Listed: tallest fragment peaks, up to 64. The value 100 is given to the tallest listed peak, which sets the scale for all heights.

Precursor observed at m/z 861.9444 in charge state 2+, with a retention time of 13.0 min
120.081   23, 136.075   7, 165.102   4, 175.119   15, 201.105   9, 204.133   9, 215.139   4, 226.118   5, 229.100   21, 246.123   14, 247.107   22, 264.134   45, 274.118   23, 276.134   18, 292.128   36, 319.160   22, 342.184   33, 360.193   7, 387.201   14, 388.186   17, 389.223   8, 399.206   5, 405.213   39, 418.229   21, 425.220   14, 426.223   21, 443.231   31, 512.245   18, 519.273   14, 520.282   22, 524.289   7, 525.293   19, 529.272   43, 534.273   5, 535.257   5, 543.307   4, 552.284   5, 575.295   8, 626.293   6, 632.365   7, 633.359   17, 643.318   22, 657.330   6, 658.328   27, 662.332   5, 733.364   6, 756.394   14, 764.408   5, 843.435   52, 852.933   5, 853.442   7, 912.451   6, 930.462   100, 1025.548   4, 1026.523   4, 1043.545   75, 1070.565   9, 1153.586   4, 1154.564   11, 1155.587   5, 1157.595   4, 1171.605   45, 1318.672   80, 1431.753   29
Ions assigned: {"175.119": "y1", "529.272": "y4", "643.318": "y5", "756.394": "y6", "843.435": "y7", "930.462": "y8", "1043.545": "y9", "1171.605": "y10", "1318.672": "y11", "1431.753": "y12", "292.128": "b2", "405.213": "b3", "552.284": "b4", "512.245": "y4-NH3", "626.293": "y5-NH3", "912.451": "y8-H2O", "1026.523": "y9-NH3", "1153.586": "y10-H2O", "274.118": "b2-H2O", "387.201": "b3-H2O", "388.186": "b3-NH3", "534.273": "b4-H2O", "535.257": "b4-NH3", "662.332": "b5-H2O", "264.134": "a2", "524.289": "a4", "852.933": "precursor-H2O^2", "226.118": "internal PQ", "276.134": "internal FQ", "120.081": "F immonium", "136.075": "Y immonium"}
Leading candidate: QYIFQLSSLNPQER
How sure: 0.99
PTMs: none | Calculated mass: 1721.8737 Da | Precursor mass error: +0.3 ppm | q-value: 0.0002 | Observed mass: 1721.874 Da | Residues the ladder does not order: Q1-Y2, P11-E13

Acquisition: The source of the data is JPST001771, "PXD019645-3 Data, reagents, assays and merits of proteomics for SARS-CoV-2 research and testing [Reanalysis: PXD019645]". Sample conditions: material: cells. Digestion protease: trypsin. Instrument used: Orbitrap Fusion Lumos.